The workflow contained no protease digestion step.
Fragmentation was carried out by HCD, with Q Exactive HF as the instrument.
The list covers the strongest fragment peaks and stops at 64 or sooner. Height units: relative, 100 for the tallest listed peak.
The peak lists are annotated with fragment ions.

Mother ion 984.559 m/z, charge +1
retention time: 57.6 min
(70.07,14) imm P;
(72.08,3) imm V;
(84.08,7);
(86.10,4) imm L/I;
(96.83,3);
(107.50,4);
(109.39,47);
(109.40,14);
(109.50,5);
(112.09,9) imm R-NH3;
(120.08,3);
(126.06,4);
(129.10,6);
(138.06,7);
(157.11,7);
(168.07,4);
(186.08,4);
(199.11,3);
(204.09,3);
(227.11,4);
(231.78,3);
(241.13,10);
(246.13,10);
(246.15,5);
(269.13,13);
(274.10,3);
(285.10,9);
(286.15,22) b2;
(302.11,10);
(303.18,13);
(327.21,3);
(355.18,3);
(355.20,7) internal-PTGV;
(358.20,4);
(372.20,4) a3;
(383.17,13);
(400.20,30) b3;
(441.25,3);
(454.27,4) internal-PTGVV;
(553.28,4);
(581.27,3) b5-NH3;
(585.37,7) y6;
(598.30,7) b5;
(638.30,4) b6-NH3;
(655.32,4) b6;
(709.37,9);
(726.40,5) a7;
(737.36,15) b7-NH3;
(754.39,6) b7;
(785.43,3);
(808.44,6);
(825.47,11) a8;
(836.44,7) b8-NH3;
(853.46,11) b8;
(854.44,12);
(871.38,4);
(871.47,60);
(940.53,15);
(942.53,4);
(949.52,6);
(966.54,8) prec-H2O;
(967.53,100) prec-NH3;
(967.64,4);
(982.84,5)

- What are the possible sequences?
  RENPTGVVL (0.99)

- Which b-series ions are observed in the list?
  b2, b3, b5, b6, b7 and b8.

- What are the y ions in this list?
  y6.

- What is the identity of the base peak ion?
  The ion observed at m/z 967.53 is prec-NH3. It represents the whole peptide after loss of ammonia.